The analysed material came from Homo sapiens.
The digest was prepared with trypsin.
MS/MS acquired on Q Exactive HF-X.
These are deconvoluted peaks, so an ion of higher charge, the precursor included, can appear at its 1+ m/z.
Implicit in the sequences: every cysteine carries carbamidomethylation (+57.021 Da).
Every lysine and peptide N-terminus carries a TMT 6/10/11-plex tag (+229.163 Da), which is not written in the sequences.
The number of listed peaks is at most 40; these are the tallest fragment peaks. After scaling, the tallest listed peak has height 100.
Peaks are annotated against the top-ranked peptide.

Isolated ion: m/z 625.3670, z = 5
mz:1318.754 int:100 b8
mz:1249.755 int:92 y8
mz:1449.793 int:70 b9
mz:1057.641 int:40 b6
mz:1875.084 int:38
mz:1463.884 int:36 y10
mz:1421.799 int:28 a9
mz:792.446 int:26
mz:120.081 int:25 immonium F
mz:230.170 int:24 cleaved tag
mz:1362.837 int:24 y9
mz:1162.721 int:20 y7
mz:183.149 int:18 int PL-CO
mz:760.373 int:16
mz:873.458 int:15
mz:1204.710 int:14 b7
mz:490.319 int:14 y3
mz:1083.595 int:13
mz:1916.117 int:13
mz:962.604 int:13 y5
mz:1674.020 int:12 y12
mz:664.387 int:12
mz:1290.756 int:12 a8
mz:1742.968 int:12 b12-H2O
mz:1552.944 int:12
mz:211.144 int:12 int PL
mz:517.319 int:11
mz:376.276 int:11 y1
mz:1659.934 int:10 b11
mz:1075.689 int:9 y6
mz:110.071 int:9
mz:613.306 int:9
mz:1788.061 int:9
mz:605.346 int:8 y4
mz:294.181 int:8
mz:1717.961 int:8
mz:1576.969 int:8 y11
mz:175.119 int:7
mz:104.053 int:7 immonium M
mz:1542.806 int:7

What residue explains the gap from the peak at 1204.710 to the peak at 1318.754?
That is a gap of 114.044, so it matches asparagine (N) (residue mass 114.043).

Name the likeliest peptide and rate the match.
LQGGKDFNMPLTISSLKDGGK (99%)

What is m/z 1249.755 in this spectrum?
The annotation at m/z 1249.755 is y8, which stands for the last 8 residues (SSLKDGGK), charge 1+.

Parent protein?
PDZ and LIM domain protein 5 (PDLIM5, Q96HC4), residues 18 to 38.

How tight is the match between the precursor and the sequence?
Computed m/z 625.3669, giving +0.2 ppm error.

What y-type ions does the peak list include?
y1, y3, y4, y5, y6, y7, y8, y9, y10, y11 and y12.